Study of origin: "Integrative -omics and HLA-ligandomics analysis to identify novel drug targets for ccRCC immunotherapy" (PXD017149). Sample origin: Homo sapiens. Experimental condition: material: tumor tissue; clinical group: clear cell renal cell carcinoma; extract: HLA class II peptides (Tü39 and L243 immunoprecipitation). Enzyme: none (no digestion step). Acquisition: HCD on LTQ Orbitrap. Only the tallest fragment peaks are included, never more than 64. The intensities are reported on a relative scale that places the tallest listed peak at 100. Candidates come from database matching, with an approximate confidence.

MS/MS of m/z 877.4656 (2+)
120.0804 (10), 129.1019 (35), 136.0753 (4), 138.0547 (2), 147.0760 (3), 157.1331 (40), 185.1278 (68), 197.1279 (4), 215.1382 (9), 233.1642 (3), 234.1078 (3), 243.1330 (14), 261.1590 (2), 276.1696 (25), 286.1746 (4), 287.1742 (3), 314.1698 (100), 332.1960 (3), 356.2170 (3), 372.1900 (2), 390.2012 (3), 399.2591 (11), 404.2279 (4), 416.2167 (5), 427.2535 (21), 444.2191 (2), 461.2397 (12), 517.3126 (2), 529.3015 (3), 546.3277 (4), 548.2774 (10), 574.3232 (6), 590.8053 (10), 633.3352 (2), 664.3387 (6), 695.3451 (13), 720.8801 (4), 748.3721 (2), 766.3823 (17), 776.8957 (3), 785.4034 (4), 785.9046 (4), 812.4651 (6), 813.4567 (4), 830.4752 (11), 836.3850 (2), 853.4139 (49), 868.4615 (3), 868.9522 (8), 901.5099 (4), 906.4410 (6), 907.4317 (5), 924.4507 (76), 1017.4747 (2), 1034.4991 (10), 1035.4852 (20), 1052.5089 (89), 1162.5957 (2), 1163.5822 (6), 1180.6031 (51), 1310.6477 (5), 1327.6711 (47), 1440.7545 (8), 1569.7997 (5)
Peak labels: imm(F) (120.0804); y1 (147.0760); a2 (157.1331); b2 (185.1278); int(LE-CO) (215.1382); int(IF-CO) (233.1642); y2 (234.1078); int(LE) (243.1330); int(IF) (261.1590); int(FK) (276.1696); a3 (286.1746); b3 (314.1698); int(LEI) (356.2170); int(EIF-H2O) (372.1900); int(EIF) (390.2012); a4 (399.2591); int(FKQ) (404.2279); b4 (427.2535); y4-NH3 (444.2191); int(IFKQ) (517.3126); a5 (546.3277); y5 (548.2774); b5 (574.3232); y11²⁺ (590.8053); y12²⁺ (664.3387); y6 (695.3451); y13²⁺ (720.8801); y7-H2O (748.3721); y7 (766.3823); y14-NH3²⁺ (776.8957); y14²⁺ (785.4034); y14²⁺ M+1 (785.9046); b7-H2O (812.4651); b7 (830.4752); y8-NH3 (836.3850); y8 (853.4139); prec-H2O²⁺ (868.4615); prec-NH3²⁺ (868.9522); b8 (901.5099); y9-H2O (906.4410); y9-NH3 (907.4317); y9 (924.4507); y10-H2O (1034.4991); y10-NH3 (1035.4852); y10 (1052.5089); y11-H2O (1162.5957); y11-NH3 (1163.5822); y11 (1180.6031); y12-NH3 (1310.6477); y12 (1327.6711); y13 (1440.7545); y14 (1569.7997)
First choice: ALEIFKQASAFSRASQ
Match confidence: secure
Intensity explained: 91%; Bonds covered: 12 of 15; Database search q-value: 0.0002; Neutral mass: 1752.917 Da; Order taken from the database: A1-L2, S12-A14